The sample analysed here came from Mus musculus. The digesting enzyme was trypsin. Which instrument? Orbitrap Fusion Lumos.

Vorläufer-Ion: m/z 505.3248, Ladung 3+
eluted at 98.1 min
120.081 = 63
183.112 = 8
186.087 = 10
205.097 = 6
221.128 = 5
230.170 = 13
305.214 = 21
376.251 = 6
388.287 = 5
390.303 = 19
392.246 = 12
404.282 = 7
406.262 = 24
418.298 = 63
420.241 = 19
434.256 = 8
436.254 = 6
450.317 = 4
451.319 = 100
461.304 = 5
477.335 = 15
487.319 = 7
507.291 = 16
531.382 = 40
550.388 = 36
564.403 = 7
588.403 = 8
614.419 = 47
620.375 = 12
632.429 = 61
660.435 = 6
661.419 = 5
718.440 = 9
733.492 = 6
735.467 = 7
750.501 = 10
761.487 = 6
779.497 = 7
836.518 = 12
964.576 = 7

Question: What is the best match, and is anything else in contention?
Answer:
- [+304.2071]-ILTFGQVK[+304.2071], probability 99%

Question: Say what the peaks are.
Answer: {"120.081": "imm. F", "186.087": "int(GQ)", "205.097": "int(FG)", "305.214": "intact tag", "390.303": "a1+", "418.298": "b1+", "451.319": "y1+", "531.382": "b2+", "550.388": "y2+", "614.419": "b3-H2O+", "632.429": "b3+", "660.435": "y3-H2O+", "661.419": "y3-NH3+", "718.440": "y4-NH3+", "735.467": "y4+", "761.487": "b4-H2O+", "779.497": "b4+", "836.518": "b5+", "964.576": "b6+"}

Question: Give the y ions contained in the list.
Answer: y1, y2 and y4.

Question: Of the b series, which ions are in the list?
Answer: b1, b2, b3, b4, b5 and b6.

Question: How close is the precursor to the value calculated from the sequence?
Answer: We calculate m/z 505.3248, so the error is 0.0 ppm.